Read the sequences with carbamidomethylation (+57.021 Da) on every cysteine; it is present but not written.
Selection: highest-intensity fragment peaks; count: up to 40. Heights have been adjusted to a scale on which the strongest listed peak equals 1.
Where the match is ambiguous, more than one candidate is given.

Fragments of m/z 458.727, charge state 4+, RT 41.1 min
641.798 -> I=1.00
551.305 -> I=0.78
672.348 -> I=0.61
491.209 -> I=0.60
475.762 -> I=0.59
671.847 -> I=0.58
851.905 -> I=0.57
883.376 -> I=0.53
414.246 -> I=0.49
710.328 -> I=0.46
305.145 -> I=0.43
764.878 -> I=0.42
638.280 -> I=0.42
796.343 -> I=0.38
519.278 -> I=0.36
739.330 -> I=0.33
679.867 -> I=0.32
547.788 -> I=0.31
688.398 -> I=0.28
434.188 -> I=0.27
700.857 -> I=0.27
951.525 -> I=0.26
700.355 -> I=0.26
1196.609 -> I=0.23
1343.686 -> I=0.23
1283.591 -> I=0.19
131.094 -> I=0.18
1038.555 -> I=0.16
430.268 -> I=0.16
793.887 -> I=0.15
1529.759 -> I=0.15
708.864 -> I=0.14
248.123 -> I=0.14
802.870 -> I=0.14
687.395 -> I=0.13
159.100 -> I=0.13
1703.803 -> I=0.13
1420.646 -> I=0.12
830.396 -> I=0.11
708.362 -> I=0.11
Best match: ETGEGFTGSKPSSHSPVK
Confidence: 99%
Theoretical neutral mass: 1830.8748 Da
Backbone bonds with an ion: 11 of 17
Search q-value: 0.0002
Neutral mass: 1830.879 Da
Stretches of unproven order: E1-T2, K10-S13, S15-V17
Fragment ions:
ion	m/z
z1	131.09
c2	248.12
c3	305.15
z4	414.25
y4	430.27
c4	434.19
z9++	475.76
c5	491.21
z10++	519.28
z11++	547.79
z5	551.31
c6	638.28
c13++	641.80
z13++	671.85
z13++ M+1	672.35
z14++	700.36
z14++ M+1	700.86
c14++	710.33
c7	739.33
z15++	764.88
c8	796.34
c17++	851.91
c9	883.38
z9+H	951.53
z10+H	1038.56
z13+H	1343.69
z15+H	1529.76

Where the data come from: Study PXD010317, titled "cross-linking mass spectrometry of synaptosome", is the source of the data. The sample was prepared from Mus musculus. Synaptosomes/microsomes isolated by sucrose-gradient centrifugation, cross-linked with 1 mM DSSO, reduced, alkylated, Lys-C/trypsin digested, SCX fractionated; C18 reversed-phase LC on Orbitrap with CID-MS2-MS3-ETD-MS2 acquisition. Sample details: run type: fraction series; strain: C57BL/6; material: hippocampus; extract: synaptosome fraction; treatment: DSSO cross-linking; fraction: SCX fraction 18. Digestion: trypsin. Instrument used: LTQ Orbitrap Elite. Fragmentation used: ETD.